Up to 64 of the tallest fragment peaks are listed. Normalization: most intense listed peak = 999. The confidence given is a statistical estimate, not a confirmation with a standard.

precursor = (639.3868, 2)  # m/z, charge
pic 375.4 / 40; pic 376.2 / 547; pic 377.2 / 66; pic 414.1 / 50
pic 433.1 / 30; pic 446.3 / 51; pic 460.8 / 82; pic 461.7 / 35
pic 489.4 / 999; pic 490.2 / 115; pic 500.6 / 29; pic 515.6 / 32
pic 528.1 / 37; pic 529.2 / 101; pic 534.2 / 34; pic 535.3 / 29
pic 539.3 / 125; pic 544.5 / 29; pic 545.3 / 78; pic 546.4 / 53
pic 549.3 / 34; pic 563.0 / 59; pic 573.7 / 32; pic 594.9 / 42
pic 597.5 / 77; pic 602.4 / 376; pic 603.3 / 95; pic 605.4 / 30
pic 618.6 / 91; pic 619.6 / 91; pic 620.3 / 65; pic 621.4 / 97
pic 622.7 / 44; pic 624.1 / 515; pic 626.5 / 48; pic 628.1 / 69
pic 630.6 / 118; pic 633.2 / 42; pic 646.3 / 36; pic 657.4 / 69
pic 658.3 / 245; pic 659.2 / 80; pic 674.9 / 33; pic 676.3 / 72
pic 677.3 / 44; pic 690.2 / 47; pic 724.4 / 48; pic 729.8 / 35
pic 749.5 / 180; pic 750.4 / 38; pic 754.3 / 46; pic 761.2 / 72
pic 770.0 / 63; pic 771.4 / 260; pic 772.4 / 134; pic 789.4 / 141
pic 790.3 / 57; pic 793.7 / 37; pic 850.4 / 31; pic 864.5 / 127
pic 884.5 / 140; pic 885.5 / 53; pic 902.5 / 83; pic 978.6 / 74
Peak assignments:
376.2 → y1
489.4 → y2
602.4 → y3
749.5 → y4
864.5 → y5
978.6 → y6
539.3 → y7^2
414.1 → b4
529.2 → b5
676.3 → b6
789.4 → b7
902.5 → b8
658.3 → b6-H2O
771.4 → b7-H2O
884.5 → b8-H2O
630.6 → prec-H2O^2
377.2 → y1 M+1
490.2 → y2 M+1
603.3 → y3 M+1
659.2 → b6-H2O M+1
750.4 → y4 M+1
790.3 → b7 M+1
Potential peptides: {"ISVNDFIIK[+229.1629]": "confident"}
Molecular formula: C57[13C]4H101N12[15N]O16; Matched intensity: 61%; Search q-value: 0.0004; Protein: Dihydrolipoyllysine-residue acetyltransferase component of pyruvate dehydrogenase complex, mitochondrial (DLAT, P10515); Residues: 474-482; Organism: Homo sapiens; Measured neutral mass: 1276.759 Da

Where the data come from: The sample is from Homo sapiens. Experimental condition: strain: SH-SY5Y; material: cell lysate; extract: streptavidin enrichment of probe-labelled proteins. The digest was prepared with trypsin. Fragment spectra were generated by CID and measured on Orbitrap Fusion Lumos. The fragment scans are low resolution (about ±0.5 m/z).